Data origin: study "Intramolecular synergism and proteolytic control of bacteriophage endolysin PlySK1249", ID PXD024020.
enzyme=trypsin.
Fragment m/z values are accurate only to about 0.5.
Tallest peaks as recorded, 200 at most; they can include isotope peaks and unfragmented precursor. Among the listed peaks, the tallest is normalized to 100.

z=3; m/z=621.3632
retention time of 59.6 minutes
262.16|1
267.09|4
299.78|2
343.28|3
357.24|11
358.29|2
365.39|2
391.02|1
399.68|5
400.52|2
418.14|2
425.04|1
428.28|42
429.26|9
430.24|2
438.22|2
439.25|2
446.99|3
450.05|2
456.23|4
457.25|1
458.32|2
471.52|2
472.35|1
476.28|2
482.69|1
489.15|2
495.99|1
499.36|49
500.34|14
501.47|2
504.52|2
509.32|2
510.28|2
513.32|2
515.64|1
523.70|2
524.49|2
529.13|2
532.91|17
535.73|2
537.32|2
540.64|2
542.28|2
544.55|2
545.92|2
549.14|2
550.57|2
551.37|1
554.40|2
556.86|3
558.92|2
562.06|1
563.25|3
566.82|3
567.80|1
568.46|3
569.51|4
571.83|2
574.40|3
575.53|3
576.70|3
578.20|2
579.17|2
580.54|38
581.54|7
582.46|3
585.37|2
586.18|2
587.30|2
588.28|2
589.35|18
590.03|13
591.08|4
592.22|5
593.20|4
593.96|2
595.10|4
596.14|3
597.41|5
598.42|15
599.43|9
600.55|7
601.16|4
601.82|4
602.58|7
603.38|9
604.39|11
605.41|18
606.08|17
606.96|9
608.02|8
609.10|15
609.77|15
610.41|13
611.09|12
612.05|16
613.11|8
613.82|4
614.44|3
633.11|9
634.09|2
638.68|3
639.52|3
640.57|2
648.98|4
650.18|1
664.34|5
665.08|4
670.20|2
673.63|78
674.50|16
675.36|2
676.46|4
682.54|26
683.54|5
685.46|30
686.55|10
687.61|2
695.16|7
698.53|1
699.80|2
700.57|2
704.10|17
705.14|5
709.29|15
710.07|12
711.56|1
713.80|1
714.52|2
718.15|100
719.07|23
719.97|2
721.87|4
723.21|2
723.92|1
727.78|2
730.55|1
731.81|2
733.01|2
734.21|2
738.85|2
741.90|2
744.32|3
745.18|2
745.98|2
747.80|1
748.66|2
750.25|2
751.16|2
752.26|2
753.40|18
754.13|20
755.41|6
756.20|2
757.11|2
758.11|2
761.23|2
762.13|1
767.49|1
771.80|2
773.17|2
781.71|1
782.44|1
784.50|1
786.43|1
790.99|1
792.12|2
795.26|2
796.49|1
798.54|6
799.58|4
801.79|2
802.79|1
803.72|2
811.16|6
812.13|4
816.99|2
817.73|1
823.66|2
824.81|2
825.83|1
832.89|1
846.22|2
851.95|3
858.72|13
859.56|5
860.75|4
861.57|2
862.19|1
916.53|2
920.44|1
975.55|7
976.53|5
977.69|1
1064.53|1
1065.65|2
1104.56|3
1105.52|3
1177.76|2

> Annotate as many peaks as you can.
357.24 y3, 428.28 y4, 499.36 y5, 598.42 y6, 685.46 y7, 798.54 y8, 704.10 y14 2+, 456.23 b5, 513.32 b6, 755.41 b8, 532.91 b11 2+, 1177.76 b12, 589.35 b12 2+, 633.11 b13 2+, 682.54 b14 2+, 718.15 b15 2+, 753.40 b16 2+, 858.72 b18 2+, 673.63 b14-H2O 2+, 580.54 b12-H2O 2+ or y6-H2O, 358.29 y3 M+1, 429.26 y4 M+1, 457.25 b5 M+1, 500.34 y5 M+1, 686.55 y7 M+1

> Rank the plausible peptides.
{"AAVTLGIEHATISVAAPIK": "confident, 99%"}

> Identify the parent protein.
DUF1002 domain-containing protein (AX245_09200, A0A0E1EMR7, Streptococcus agalactiae), residues 127 to 145 (other genes whose proteins hold it: 1).

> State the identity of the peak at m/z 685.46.
The peak at m/z 685.46 belongs to y7, i.e. the last 7 residues (SVAAPIK), charge 1+.

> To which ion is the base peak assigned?
The ion b15 2+ gives the peak at m/z 718.15; it corresponds to the first 15 residues (AAVTLGIEHATISVA), charge 2+.